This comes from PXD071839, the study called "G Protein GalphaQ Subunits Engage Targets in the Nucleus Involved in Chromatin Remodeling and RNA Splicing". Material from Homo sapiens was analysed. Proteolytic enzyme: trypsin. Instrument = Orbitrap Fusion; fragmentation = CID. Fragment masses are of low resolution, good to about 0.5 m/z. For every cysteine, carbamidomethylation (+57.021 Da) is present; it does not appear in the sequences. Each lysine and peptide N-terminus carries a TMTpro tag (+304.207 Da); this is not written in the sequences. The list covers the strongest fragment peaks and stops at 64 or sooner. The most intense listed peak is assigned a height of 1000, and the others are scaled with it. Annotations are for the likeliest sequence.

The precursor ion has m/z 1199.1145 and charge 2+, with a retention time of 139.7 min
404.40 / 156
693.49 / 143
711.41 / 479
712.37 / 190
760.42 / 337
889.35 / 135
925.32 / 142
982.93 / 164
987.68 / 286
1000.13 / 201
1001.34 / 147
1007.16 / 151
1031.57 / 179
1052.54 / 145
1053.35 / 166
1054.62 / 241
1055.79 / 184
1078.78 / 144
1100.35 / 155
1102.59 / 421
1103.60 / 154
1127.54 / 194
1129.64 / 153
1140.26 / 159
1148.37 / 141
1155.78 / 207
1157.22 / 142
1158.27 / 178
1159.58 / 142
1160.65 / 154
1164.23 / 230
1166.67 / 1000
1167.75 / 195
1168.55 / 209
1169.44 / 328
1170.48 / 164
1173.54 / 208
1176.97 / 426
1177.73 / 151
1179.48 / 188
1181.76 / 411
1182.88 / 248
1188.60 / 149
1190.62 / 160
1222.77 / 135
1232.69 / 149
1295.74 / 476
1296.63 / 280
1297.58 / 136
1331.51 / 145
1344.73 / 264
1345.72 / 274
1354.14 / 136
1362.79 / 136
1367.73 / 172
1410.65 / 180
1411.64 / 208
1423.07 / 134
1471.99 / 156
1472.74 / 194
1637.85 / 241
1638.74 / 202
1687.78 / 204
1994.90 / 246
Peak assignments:
925.32,y7+
1053.35,y8+ +Q
1166.67,y9+ +L
1295.74,y10+ +E
1410.65,y11+ +D
1637.85,y13+ +QV
404.40,b1+ +V
760.42,b4+ +LQD
987.68,b6+ +QV
1102.59,b7+ +D
1344.73,b9+ +EL
1472.74,b10+ +Q
1103.60,b7+ 13C
1167.75,y9+ 13C
1296.63,y10+ 13C
1345.72,b9+ 13C
1638.74,y13+ 13C
Peptide: VLQDQVDELQSELEEYR
ID confidence: probable, 90%
Lower-ranked matches: n/a
Modifications: only the fixed ones
Chemical formula: C97[13C]7H166N24[15N]2O38
Precursor error: +4.7 ppm
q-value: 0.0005
Protein match: Ninein (NIN, Q8N4C6)
Residues: 546-562
Taxon: Homo sapiens